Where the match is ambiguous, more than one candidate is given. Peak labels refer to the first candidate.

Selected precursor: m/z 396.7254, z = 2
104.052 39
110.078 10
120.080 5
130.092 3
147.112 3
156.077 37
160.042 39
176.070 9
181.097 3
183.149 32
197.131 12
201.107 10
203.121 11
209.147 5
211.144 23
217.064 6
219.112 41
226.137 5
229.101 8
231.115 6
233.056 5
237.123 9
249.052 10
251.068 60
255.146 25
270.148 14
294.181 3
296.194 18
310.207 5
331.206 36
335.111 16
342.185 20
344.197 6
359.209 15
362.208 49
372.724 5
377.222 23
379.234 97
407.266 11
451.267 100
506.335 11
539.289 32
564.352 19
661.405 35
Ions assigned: 156.077 -> y1, 255.146 -> y2, 451.267 -> y4, 226.137 -> y4^2+, 564.352 -> y5, 661.405 -> y6, 331.206 -> y6^2+, 229.101 -> b2, 342.185 -> b3, 201.107 -> a2, 407.266 -> int PLPV, 506.335 -> int PLPVV, 104.052 -> M immonium
Assignment: MPLPVVH 0.95
Matched intensity: 38%
Protein match: fumarate hydratase (HPBE_LOCUS767, A0A183F3M4)
Cleavage: one end was not made by the enzyme

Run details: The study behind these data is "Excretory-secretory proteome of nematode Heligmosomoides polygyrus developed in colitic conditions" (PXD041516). The sample is from Heligmosomoides polygyrus bakeri. Sample conditions: material: excretory-secretory products; time: L4 stage (6 days post infection). Proteins were digested with trypsin. For these measurements the instrument was LTQ Orbitrap Elite.